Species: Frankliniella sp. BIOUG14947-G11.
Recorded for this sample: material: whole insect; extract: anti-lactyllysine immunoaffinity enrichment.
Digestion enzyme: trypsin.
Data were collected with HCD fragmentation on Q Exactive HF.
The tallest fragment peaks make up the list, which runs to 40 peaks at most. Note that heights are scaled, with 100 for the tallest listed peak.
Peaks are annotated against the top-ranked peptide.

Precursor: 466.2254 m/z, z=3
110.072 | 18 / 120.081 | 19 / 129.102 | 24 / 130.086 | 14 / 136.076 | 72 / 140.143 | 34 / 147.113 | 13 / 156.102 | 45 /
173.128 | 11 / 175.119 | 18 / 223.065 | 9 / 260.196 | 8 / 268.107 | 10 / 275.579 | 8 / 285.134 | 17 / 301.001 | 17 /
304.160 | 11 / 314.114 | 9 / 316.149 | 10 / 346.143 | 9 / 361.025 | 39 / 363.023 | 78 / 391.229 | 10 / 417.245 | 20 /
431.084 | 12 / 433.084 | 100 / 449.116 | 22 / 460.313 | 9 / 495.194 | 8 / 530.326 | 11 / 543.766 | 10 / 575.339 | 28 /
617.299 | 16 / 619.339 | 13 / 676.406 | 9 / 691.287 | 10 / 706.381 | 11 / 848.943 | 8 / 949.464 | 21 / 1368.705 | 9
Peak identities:
m/z 147.113: y1 +K
m/z 260.196: y2 +L
m/z 460.313: y3 +K(+72.02)
m/z 575.339: y4 +D
m/z 706.381: y5 +M
m/z 949.464: y7 +NE
m/z 543.766: y8 2+ +H
m/z 617.299: y9 2+ +F
m/z 691.287: b5
m/z 346.143: b5 2+
m/z 129.102: y1-H2O
m/z 130.086: y1-NH3
m/z 110.072: immonium H
m/z 120.081: immonium F
m/z 136.076: immonium Y
Peptide: YFHNEMDK(+72.02)LK
Estimated confidence: very likely
Modified residues: lactylation on K8 | Chemical formula: C63H93N15O19S | Calculated monoisotopic mass: 1395.6493 Da | Precursor mass error: +3.6 ppm | Intensity explained: 34% | Cleavages seen: 8 of 9 | Source protein: Inosine-5'-monophosphate dehydrogenase (LOC113214682, A0A6J1TGG2) | Measured neutral mass: 1395.654 Da